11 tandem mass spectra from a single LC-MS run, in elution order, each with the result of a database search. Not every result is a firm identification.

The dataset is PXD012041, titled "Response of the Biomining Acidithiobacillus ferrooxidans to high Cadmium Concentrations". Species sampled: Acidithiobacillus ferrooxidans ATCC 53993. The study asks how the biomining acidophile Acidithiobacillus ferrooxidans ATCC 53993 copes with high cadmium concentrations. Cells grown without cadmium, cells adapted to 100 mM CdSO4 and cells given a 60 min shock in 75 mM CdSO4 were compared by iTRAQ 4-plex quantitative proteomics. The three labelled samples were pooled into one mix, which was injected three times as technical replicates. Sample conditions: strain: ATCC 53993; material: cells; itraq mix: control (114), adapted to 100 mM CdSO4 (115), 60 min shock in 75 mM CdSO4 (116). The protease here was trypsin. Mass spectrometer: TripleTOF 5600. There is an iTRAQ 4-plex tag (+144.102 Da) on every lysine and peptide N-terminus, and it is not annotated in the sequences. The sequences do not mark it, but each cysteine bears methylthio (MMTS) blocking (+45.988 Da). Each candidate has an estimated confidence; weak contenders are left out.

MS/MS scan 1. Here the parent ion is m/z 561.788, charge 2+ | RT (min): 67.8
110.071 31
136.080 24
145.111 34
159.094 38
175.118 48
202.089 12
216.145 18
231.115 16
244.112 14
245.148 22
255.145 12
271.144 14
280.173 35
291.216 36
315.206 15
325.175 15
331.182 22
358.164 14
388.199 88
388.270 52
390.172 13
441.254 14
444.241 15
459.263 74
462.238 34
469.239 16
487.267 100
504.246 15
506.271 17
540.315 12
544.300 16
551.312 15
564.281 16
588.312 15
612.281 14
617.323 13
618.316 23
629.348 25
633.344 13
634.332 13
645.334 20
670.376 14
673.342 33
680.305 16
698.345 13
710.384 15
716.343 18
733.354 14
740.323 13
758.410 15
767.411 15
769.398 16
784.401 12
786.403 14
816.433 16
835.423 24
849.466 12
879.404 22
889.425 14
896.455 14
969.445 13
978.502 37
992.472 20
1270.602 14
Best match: no reliable match
Neutral mass: 1121.561 Da

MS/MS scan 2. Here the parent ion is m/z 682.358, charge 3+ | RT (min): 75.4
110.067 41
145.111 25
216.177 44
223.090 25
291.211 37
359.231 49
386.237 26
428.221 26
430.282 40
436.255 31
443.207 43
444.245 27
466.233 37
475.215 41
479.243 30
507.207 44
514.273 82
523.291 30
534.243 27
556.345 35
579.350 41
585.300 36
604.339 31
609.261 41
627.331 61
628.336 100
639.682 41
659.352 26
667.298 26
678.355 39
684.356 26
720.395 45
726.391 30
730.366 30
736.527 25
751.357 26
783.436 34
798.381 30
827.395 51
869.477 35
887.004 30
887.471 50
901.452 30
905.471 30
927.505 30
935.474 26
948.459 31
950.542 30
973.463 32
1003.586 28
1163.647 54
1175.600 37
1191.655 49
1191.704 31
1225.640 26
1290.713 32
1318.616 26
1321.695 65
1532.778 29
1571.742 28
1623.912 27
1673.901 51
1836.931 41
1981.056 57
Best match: no peptide assigned
Neutral mass: 2044.052 Da

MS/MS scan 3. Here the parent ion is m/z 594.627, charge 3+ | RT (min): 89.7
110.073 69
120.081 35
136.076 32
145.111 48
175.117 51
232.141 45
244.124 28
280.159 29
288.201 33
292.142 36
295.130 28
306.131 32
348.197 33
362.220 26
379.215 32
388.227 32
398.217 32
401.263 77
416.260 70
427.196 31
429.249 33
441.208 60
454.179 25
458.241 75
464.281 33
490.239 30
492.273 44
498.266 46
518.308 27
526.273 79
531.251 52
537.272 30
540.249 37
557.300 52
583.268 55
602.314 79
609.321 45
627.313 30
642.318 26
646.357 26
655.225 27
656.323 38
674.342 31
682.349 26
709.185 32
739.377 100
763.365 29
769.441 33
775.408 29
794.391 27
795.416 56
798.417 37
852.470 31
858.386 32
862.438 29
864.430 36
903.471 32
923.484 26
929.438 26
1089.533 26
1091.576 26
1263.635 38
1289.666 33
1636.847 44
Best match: unidentified
Neutral mass: 1780.859 Da

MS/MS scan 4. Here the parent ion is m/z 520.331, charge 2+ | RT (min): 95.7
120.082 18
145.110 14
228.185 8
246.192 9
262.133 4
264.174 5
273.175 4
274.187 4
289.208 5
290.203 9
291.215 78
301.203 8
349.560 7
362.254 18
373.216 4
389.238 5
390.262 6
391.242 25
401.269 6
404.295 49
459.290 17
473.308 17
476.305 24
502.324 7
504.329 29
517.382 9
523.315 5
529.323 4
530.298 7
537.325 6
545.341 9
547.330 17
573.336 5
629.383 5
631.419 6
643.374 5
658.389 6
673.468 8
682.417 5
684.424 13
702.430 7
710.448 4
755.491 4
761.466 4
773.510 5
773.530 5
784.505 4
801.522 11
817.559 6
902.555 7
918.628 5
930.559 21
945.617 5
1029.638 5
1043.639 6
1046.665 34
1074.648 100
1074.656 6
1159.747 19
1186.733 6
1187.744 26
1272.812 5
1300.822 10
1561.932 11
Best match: unidentified
Neutral mass: 1038.647 Da

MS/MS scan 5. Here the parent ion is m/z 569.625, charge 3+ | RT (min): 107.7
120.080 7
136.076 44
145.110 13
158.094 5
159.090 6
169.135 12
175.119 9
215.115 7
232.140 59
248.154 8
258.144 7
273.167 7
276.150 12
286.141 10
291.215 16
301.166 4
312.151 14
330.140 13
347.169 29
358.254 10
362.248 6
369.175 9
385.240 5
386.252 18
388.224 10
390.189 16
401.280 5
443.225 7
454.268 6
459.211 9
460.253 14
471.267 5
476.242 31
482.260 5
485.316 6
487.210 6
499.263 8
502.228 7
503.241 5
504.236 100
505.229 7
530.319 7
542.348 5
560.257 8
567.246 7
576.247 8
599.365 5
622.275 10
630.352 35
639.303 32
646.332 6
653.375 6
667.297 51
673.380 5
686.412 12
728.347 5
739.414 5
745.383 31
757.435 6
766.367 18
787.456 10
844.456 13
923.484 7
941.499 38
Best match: unassigned
Neutral mass: 1705.853 Da

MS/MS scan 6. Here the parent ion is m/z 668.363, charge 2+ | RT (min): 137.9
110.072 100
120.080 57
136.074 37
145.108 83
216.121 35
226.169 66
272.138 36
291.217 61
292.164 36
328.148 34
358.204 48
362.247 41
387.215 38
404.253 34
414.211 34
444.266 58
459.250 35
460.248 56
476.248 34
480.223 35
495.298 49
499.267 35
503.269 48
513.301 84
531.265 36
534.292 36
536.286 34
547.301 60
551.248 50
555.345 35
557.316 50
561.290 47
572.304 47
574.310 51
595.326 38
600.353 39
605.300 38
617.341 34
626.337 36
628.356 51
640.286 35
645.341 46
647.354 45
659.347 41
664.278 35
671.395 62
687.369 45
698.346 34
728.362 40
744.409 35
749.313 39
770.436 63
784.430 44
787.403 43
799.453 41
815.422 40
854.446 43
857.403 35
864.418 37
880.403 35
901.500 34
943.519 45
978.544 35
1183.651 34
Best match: none found
Neutral mass: 1334.711 Da

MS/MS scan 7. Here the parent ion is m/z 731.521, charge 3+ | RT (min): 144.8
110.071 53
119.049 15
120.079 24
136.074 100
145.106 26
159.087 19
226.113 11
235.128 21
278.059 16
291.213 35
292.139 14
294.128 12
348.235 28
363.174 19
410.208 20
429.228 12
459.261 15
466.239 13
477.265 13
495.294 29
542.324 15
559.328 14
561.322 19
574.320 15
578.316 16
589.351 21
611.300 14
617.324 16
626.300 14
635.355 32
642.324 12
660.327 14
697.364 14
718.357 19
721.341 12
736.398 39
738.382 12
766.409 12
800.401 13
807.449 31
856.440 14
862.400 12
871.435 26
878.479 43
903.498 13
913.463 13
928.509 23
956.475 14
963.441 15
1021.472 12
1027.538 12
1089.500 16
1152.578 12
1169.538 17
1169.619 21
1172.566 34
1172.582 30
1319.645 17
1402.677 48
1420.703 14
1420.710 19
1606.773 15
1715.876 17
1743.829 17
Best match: not identified
Neutral mass: 2191.541 Da

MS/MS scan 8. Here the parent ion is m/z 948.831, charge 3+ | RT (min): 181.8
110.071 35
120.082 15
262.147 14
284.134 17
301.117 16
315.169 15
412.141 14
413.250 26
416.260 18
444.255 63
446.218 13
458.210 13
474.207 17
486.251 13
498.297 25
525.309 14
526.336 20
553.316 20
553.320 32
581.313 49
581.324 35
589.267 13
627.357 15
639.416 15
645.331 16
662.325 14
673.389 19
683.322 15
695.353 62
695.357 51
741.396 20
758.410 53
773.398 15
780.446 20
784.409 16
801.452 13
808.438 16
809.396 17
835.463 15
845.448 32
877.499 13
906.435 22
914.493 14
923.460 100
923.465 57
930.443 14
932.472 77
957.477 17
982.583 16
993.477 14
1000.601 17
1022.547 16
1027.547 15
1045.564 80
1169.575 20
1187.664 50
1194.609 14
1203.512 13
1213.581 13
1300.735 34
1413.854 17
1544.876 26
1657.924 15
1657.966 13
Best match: no peptide assigned
Neutral mass: 2843.471 Da

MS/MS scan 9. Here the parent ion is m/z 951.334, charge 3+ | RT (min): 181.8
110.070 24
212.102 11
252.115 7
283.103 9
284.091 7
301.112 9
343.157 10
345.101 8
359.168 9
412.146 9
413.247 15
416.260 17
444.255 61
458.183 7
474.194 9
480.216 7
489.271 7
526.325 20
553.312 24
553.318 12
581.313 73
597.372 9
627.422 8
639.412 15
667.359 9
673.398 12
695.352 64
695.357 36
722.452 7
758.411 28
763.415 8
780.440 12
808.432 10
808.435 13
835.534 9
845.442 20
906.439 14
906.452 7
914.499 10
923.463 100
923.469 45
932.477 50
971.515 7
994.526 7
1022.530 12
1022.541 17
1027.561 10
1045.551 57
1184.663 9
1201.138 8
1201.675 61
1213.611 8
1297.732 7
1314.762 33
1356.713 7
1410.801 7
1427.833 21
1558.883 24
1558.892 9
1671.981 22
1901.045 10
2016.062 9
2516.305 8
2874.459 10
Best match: not identified
Neutral mass: 2850.980 Da

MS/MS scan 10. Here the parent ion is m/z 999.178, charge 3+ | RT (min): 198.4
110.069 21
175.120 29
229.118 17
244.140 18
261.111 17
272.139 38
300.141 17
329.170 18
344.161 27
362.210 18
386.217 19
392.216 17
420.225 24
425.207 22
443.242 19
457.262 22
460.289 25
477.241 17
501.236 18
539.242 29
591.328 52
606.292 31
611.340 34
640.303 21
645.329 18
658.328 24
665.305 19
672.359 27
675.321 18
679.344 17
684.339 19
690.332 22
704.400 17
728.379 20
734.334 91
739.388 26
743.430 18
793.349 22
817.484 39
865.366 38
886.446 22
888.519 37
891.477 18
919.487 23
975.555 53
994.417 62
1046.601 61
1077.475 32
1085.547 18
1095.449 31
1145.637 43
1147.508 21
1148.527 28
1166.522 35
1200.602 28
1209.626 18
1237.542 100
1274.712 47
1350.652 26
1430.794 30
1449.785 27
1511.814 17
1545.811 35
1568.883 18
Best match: unknown
Neutral mass: 2994.512 Da

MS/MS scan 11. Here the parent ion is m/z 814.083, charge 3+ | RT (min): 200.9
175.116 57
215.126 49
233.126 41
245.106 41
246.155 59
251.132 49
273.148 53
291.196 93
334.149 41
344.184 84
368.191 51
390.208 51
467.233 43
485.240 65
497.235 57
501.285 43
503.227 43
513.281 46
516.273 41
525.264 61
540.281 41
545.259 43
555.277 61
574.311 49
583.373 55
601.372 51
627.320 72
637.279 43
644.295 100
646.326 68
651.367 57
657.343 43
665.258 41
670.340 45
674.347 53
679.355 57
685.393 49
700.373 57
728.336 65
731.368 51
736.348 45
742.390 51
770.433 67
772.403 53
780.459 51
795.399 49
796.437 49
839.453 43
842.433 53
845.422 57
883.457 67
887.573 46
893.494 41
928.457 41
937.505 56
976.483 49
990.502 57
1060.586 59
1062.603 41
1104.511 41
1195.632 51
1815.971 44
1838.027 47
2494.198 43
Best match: unassigned
Neutral mass: 2439.227 Da